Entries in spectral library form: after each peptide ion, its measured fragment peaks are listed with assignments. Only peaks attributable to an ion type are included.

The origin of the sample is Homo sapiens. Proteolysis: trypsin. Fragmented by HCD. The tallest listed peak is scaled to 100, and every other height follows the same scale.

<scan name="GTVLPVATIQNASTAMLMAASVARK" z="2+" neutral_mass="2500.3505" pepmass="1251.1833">
<MZ>240.134 258.145 268.166 303.214 369.212 371.230 567.354 638.392 702.423 721.433 739.440 834.503 946.548 1066.073 1077.590 1122.603 1148.615 1242.647 1336.713 1407.745 1521.778 1632.835 1649.845 1762.942 1863.964 1935.013 2131.144</MZ>
<relInt>61.2 36.0 9.1 23.1 11.6 22.4 7.3 8.2 12.4 19.6 8.0 30.4 24.3 99.9 10.1 10.6 34.3 12.0 46.2 32.2 79.1 11.4 100.0 46.6 60.5 38.3 100.0</relInt>
<annotation>"b3-18" "b3" "PVA internal" "y2" "PVAT internal" "b4" "b6" "b7" "y7" "b8-18" "b8" "b9-18" "y9" "y21^2+" "y10" "y22^2+" "y11" "prec-17^2+" "y13" "y14" "y15" "y16-17" "y16" "y17" "y18" "y19" "y21"</annotation>
</scan>
Confidence in the match: high

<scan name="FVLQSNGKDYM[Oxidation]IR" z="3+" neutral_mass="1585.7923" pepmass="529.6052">
<MZ>120.081 175.119 186.124 219.150 242.150 247.145 288.203 371.241 435.237 449.727 518.266 534.305 541.754 550.265 598.302 605.290 605.783 614.293 638.837 649.332 661.826 662.330 670.836 713.329 720.373 720.872 834.449 898.447 948.492 1012.488 1035.523 1082.490 1099.522</MZ>
<relInt>100.0 11.8 2.8 91.4 16.2 20.3 6.4 3.5 2.1 2.1 6.5 16.6 2.3 9.4 13.3 5.5 11.3 3.1 14.5 15.1 2.7 4.1 20.2 17.0 3.2 3.3 6.2 5.5 5.6 3.7 20.0 3.0 14.8</relInt>
<annotation>"immonium F" "y1" "GK internal" "a2" "LQ internal" "b2" "y2" "y3-64" "y3" "y7^2+" "y9-64^2+" "y4-64" "y9-17^2+" "y9^2+" "y4" "y10-18^2+" "y10-17^2+" "y10^2+" "y11-64^2+" "y5-64" "y11-18^2+" "y11-18^2+ 13C" "y11^2+" "y5" "y12^2+" "y12^2+ 13C" "y7-64" "y7" "y8-64" "y8" "y9-64" "y9-17" "y9"</annotation>
</scan>
Confidence in the match: high

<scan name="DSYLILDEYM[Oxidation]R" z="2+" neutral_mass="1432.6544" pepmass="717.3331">
<MZ>136.075 175.119 199.180 203.065 223.107 227.174 249.159 251.102 277.154 338.133 342.201 348.118 364.185 366.129 461.202 479.212 485.215 550.262 592.294 614.256 665.284 729.284 778.370 842.371 891.457 955.453 1068.532</MZ>
<relInt>100.0 5.7 6.4 3.9 3.1 5.9 11.7 4.4 7.5 6.9 4.1 92.8 3.5 71.5 3.5 47.9 4.5 16.4 4.8 15.0 33.8 56.4 81.9 87.4 49.5 76.2 25.0</relInt>
<annotation>"immonium Y" "y1" "LI-28 internal" "b2" "SY-28 internal" "LI internal" "YL-28 internal" "SY internal" "YL internal" "a3" "ILD internal" "b3-18" "SYL internal" "b3" "b4-18" "b4" "y3" "y4-64" "b5" "y4" "y5-64" "y5" "y6-64" "y6" "y7-64" "y7" "y8"</annotation>
</scan>
Confidence in the match: high

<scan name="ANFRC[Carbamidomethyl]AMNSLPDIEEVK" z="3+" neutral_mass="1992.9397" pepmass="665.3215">
<MZ>147.113 184.073 201.124 202.082 213.087 246.181 326.170 357.213 415.218 455.214 483.208 517.720 518.215 526.728 584.257 617.351 683.326 720.325 732.375 823.371 829.431 851.365 942.513 965.401 1024.441 1029.554 1034.428 1052.440 1137.528 1143.590 1165.520</MZ>
<relInt>8.9 3.2 3.2 3.9 9.3 4.2 7.4 3.8 15.2 6.7 3.5 8.6 5.7 6.8 15.7 13.5 10.6 12.5 12.2 3.7 100.0 15.5 4.1 6.9 7.5 6.0 17.0 18.5 8.4 3.4 9.4</relInt>
<annotation>"y1" "NS-18 internal" "SL internal" "NS internal" "PD internal" "y2" "LPD internal" "y3-18" "y7^2+" "PDIE internal" "b8^2+" "b9-18^2+" "b9-17^2+" "b9^2+" "PDIEE internal" "y5" "PDIEEV internal" "b6" "y6" "a7" "y7" "b7" "y8" "b8" "a9" "y9" "b9-18" "b9" "a10" "y10" "b10"</annotation>
</scan>
Confidence in the match: high